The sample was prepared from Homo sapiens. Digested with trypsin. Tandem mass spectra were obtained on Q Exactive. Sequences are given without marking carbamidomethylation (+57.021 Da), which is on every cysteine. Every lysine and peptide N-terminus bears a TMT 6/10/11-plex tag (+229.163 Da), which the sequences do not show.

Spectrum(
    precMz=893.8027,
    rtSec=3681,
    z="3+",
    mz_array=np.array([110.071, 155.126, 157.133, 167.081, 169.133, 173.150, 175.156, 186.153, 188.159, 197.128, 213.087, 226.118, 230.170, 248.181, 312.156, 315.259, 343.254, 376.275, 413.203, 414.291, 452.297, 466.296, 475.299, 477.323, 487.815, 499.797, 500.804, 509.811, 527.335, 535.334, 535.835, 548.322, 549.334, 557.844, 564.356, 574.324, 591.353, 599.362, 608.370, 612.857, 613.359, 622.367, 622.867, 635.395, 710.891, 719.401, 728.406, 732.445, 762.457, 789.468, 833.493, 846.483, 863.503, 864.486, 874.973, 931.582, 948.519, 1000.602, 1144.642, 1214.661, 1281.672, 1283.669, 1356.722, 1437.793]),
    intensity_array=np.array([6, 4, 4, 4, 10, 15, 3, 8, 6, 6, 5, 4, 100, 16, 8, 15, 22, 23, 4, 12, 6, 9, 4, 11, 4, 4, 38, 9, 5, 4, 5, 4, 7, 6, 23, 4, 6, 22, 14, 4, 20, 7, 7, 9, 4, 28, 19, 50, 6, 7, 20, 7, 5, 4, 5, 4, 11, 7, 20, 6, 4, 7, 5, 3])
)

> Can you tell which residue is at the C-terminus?
Residue: lysine (K).

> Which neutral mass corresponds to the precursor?
2678.386 Da, i.e. (m/z − 1.00728) × 3.

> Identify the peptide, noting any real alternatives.
* IACKS[Phospho]PQPDPVDTPASTK: 0.99

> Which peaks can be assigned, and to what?
169.133: int. PV-28
197.128: int. PV
213.087: int. PD
226.118: int. PQ
230.170: intact tag
312.156: int. DPV
315.259: a1
343.254: b1
376.275: y1
413.203: int. PVDT
414.291: b2
466.296: b4(2+)
477.323: y2
500.804: b5-98(2+)
549.334: b6-98(2+)
564.356: y3
574.324: b3
613.359: b7-98(2+)
635.395: y4
719.401: b9-98(2+)
732.445: y5
833.493: y6
874.973: b12-98(2+)
931.582: b4
948.519: y7
1000.602: b5-98
1144.642: y9
1356.722: y11
1437.793: b9-98